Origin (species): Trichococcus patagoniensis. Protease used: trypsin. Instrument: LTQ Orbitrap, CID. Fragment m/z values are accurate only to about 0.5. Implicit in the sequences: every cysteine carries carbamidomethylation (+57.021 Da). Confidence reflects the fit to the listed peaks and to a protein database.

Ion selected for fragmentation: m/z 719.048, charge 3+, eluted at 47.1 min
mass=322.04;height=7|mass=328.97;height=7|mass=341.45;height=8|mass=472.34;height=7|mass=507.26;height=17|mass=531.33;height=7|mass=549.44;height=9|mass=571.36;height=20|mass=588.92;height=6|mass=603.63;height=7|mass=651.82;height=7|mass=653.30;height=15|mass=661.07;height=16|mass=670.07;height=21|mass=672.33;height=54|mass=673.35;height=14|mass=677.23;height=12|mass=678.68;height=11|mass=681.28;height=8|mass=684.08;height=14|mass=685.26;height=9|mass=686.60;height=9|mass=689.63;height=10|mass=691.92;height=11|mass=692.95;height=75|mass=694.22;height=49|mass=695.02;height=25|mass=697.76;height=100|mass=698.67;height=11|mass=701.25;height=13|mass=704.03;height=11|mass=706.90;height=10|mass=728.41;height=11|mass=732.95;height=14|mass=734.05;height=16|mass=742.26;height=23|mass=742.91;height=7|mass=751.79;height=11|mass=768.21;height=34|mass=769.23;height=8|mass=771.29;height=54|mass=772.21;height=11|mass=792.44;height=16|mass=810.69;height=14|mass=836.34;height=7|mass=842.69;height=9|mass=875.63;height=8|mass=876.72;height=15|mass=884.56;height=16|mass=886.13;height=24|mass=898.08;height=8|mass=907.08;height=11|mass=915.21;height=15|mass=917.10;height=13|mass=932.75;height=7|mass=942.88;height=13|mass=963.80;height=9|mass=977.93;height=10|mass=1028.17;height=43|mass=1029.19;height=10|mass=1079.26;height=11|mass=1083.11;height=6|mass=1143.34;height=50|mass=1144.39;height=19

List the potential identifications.
GERM(ox)YDFLDKLVTVSLPR
Assignment confidence: 99%

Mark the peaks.
692.95 b11²⁺; 672.33 y6; 771.29 y7; 1143.34 b9; 694.22 y12²⁺; 1028.17 b8; 768.21 b6; 886.13 b15²⁺; 742.26 b12²⁺; 571.36 y5; 1144.39 b9 isotope; 507.26 y9²⁺; 884.56 y8; 915.21 b7; 653.30 b5; 673.35 y6 isotope; 942.88 b16²⁺; 772.21 y7 isotope; 907.08 y15²⁺; 751.79 y13²⁺; 1029.19 b8 isotope; 842.69 b14²⁺; 769.23 b6 isotope; 472.34 y4

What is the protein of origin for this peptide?
Large ribosomal subunit protein uL5 (rplE, A0A2T5IP92), residues 93 to 110.